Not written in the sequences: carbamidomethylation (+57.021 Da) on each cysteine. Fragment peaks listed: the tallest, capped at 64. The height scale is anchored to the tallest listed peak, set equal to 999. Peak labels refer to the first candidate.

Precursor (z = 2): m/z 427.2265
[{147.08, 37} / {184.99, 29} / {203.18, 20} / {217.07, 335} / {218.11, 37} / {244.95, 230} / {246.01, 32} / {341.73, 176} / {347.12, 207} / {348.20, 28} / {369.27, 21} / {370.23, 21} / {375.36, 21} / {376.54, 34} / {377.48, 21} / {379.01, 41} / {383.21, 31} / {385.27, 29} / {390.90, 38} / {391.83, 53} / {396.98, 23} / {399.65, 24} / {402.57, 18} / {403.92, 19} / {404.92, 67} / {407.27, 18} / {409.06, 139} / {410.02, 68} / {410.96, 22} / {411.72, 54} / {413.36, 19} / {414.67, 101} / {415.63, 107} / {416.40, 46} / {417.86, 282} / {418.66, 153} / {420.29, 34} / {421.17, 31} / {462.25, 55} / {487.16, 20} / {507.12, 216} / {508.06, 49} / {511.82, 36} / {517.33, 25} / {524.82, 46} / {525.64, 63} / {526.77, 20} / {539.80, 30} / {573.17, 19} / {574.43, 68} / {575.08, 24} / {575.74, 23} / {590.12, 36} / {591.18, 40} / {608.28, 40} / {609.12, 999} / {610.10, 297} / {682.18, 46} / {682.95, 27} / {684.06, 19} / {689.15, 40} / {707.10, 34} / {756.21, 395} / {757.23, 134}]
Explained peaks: 147.08 y1 +K, 246.01 y2 +V, 347.12 y3 +T, 609.12 y5 +FD, 756.21 y6 +F, 244.95 b2 +PF, 507.12 b4 +FD, 707.10 b6 +TV, 591.18 y5-H2O, 590.12 b5-H2O, 689.15 b6-H2O, 217.07 a2, 417.86 prec-H2O++, 508.06 b4 iso1, 610.10 y5 iso1, 757.23 y6 iso1
Top hit: PFFDTVK - 0.99
Elemental formula: C42H60N8O11
Calculated mass: 852.4382 Da
Error: +0.3 ppm
Cleavages seen: 5 of 6
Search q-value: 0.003
Source protein: Glycine cleavage system P protein (KP509_33G048300, A0A8T2QQG9)
Organism: Ceratopteris richardii
Observed mass: 852.438 Da
Residues the ladder does not order: F3-D4

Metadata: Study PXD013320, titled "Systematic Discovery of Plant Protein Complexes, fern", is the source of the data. Biological source: Ceratopteris richardii. The sample: run type: fraction series; material: frond extract; extract: native extract, size exclusion chromatography. The protease here was trypsin. What were the spectra measured on? Orbitrap Fusion. Low-resolution MS/MS; allow 0.5 m/z on fragment masses.